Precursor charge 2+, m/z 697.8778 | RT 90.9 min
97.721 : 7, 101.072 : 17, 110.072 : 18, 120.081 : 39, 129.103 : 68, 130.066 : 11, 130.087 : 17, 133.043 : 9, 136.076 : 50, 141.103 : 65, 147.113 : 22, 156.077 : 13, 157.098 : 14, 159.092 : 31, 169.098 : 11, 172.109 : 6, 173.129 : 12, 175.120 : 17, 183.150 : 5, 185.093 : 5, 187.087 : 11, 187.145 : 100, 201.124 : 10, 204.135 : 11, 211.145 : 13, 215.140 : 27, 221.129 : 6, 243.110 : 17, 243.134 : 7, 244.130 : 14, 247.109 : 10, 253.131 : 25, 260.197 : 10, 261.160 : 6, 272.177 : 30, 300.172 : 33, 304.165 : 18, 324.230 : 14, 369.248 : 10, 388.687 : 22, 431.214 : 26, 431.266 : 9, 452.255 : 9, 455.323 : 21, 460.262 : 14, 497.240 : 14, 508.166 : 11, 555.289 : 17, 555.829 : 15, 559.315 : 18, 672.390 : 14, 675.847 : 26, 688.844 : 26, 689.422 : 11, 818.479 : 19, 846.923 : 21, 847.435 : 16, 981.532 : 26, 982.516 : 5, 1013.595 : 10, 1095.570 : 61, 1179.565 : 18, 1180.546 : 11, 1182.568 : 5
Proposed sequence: IWNYESQTLIK
P(correct): 0.99
Matched intensity: 31% | Backbone bonds with an ion: 5 of 10 | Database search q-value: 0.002 | Protein's organism: Nematostella vectensis | Order not shown by the fragments: I1-W2, Y4-E5, S6-L9
Fragment annotation:
97.721 : 7 <unassigned>, 101.072 : 17 <imm(Q)>, 110.072 : 18 <unassigned>, 120.081 : 39 <unassigned>, 129.103 : 68 <y1-H2O>, 130.066 : 11 <unassigned>, 130.087 : 17 <y1-NH3>, 133.043 : 9 <unassigned>, 136.076 : 50 <imm(Y)>, 141.103 : 65 <unassigned>, 147.113 : 22 <y1>, 156.077 : 13 <unassigned>, 157.098 : 14 <unassigned>, 159.092 : 31 <imm(W)>, 169.098 : 11 <unassigned>, 172.109 : 6 <unassigned>, 173.129 : 12 <unassigned>, 175.120 : 17 <unassigned>, 183.150 : 5 <unassigned>, 185.093 : 5 <unassigned>, 187.087 : 11 <unassigned>, 187.145 : 100 <unassigned>, 201.124 : 10 <unassigned>, 204.135 : 11 <unassigned>, 211.145 : 13 <unassigned>, 215.140 : 27 <unassigned>, 221.129 : 6 <unassigned>, 243.110 : 17 <unassigned>, 243.134 : 7 <unassigned>, 244.130 : 14 <unassigned>, 247.109 : 10 <unassigned>, 253.131 : 25 <unassigned>, 260.197 : 10 <y2>, 261.160 : 6 <unassigned>, 272.177 : 30 <a2>, 300.172 : 33 <b2>, 304.165 : 18 <unassigned>, 324.230 : 14 <unassigned>, 369.248 : 10 <unassigned>, 388.687 : 22 <unassigned>, 431.214 : 26 <unassigned>, 431.266 : 9 <unassigned>, 452.255 : 9 <unassigned>, 455.323 : 21 <unassigned>, 460.262 : 14 <unassigned>, 497.240 : 14 <unassigned>, 508.166 : 11 <unassigned>, 555.289 : 17 <unassigned>, 555.829 : 15 <unassigned>, 559.315 : 18 <unassigned>, 672.390 : 14 <y6-NH3>, 675.847 : 26 <unassigned>, 688.844 : 26 <unassigned>, 689.422 : 11 <y6>, 818.479 : 19 <unassigned>, 846.923 : 21 <unassigned>, 847.435 : 16 <unassigned>, 981.532 : 26 <y8>, 982.516 : 5 <unassigned>, 1013.595 : 10 <unassigned>, 1095.570 : 61 <y9>, 1179.565 : 18 <unassigned>, 1180.546 : 11 <unassigned>, 1182.568 : 5 <unassigned>

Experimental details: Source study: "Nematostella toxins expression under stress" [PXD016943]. The sample is from Nematostella vectensis. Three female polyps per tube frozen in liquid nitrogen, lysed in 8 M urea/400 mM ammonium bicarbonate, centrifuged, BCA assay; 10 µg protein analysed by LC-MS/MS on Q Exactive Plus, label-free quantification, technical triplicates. Recorded for this sample: material: whole polyps (3 females pooled); strain: North Carolina population; treatment: control (20 °C, normal conditions). Protein cleavage by trypsin. MS/MS fragmentation: HCD.